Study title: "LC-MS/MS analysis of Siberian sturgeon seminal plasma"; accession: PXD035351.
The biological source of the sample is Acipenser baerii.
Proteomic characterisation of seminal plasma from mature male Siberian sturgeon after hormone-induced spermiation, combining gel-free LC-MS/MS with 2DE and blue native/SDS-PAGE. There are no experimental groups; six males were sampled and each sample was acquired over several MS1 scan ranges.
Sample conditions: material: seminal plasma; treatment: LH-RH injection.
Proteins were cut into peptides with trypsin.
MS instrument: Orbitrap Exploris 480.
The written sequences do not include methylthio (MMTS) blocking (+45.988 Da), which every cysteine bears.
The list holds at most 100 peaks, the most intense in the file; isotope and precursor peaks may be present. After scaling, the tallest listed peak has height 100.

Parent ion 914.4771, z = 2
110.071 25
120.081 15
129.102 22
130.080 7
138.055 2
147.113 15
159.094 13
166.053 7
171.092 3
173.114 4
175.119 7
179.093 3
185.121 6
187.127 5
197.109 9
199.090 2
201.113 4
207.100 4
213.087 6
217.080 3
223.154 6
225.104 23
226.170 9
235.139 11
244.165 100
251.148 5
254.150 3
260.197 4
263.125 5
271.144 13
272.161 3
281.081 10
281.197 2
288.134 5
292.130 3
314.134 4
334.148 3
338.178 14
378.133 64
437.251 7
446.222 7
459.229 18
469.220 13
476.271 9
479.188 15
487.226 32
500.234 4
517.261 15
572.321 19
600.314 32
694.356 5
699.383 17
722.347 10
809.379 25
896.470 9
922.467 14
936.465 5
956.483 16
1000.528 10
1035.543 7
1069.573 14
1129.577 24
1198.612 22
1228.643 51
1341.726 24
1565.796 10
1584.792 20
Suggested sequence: no reliable match
Observed mass: 1826.940 Da